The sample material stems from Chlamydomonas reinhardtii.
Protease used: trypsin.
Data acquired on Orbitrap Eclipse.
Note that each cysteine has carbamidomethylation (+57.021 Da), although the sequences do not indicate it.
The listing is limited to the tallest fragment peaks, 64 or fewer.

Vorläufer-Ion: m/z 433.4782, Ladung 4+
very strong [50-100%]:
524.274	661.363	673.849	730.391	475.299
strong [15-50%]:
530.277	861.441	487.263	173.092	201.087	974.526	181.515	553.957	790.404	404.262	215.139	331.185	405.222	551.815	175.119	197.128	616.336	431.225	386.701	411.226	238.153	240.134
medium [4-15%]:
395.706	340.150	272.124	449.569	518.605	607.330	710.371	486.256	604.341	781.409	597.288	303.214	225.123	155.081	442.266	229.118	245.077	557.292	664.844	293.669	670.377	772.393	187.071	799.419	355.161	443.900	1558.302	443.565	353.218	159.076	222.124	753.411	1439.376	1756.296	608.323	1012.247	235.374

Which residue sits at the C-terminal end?
R, arginine.

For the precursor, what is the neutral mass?
The calculation (m/z − 1.00728) × 4 returns 1729.884 Da.

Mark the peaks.
175.119 y1
303.214 y2
404.262 y3
475.299 y4
238.153 y4^2
604.341 y5
661.363 y6
331.185 y6^2
790.404 y7
395.706 y7^2
861.441 y8
431.225 y8^2
974.526 y9
551.815 y10^2
616.336 y11^2
411.226 y11^3
673.849 y12^2
449.569 y12^3
730.391 y13^2
487.263 y13^3
530.277 y14^3
553.957 y15^3
272.124 b3
293.669 y5-H2O^2
772.393 y7-H2O
386.701 y7-H2O^2
607.330 y11-H2O^2
664.844 y12-H2O^2
155.081 AT-H2O internal
159.076 EG-CO internal
173.092 AT internal
187.071 EG internal
201.087 AE internal
229.118 LD internal
245.077 DE internal
442.266 EKLA internal
486.256 LDEK internal

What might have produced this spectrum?
AAELDEKLAEGEATKR (prob. 99%)

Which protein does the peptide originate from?
Cilia- and flagella-associated protein 53 (CFAP53, A8IRJ7), residues 438 to 453.

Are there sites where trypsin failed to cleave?
2, namely after K7 and K15.

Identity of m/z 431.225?
m/z 431.225 is due to y8^2, that is, the last 8 residues (AEGEATKR), charge 2+.

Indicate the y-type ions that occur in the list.
y1, y2, y3, y4, y5, y6, y7, y8, y9, y10, y11, y12, y13, y14 and y15.